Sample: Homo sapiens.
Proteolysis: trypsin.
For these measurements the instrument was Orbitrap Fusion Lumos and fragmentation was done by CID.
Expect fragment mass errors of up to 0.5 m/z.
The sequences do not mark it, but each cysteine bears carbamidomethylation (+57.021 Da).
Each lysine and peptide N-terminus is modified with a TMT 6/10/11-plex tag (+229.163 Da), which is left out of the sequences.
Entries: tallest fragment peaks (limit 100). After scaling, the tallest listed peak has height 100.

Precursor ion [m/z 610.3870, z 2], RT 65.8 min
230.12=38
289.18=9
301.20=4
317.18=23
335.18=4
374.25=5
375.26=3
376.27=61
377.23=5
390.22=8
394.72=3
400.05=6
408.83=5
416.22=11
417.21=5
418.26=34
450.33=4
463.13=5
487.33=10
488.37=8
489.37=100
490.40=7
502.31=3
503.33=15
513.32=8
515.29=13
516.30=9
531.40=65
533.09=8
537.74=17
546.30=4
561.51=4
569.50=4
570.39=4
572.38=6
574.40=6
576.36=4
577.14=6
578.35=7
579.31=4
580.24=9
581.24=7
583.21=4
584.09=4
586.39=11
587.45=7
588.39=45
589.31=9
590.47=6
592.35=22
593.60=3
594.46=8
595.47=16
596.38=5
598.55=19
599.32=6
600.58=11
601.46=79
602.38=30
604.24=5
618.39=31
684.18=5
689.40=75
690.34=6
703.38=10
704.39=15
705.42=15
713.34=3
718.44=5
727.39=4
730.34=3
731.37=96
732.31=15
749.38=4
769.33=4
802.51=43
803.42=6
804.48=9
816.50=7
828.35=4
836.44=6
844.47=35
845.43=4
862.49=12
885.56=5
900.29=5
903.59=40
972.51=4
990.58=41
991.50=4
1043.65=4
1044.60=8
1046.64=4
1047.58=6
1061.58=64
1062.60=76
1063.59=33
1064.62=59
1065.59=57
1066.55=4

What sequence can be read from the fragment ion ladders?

Precursor neutral mass is 1218.759 Da (m/z 610.3870, charge state 2+).

The y series goes from the C-terminus, and its starting value is water plus a proton (19.018):
y1 376.27: +357.25 = K(+229.16)
y2 489.37: +113.10 = L/I
y3 618.39: +129.02 = E
y4 689.40: +71.01 = A
y5 802.51: +113.11 = L/I
y6 903.59: +101.08 = T
Interval from the last y ion to the full peptide (MH+): 316.18 = S with the terminal +229.16

Reading the b ions from the N-terminus, with a proton (1.007) as the start:
b1 317.18: +316.17 = S with the terminal +229.16
b2 418.26: +101.08 = T
b3 531.40: +113.14 = L/I
b5 731.37: +199.97 = a gap that fits A + E, or L/I + S, or T + V (order open)
b6 844.47: +113.10 = L/I
What remains between the final b ion and the whole peptide (MH+, less water)? 357.29 = K(+229.16)

The matching peptide is STLAELK; 1218.759 Da is its calculated mass. The mass differences alone cannot distinguish L from I.

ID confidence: secure
Explained peaks: {"y1": 376.27, "y2": 489.37, "y3": 618.39, "y4": 689.40, "y5": 802.51, "y6": 903.59, "b1": 317.18, "b2": 418.26, "b3": 531.40, "b5": 731.37, "b6": 844.47, "y6-H2O": 885.56, "b3-H2O": 513.32, "b5-H2O": 713.34, "a1": 289.18, "a2": 390.22, "a3": 503.33, "a4": 574.40, "a5": 703.38, "a6": 816.50, "parent-H2O²⁺": 601.46, "y1 13C": 377.23, "y2 13C": 490.40, "y4 13C": 690.34, "b5 13C": 732.31, "y5 13C": 803.42, "b6 13C": 845.43}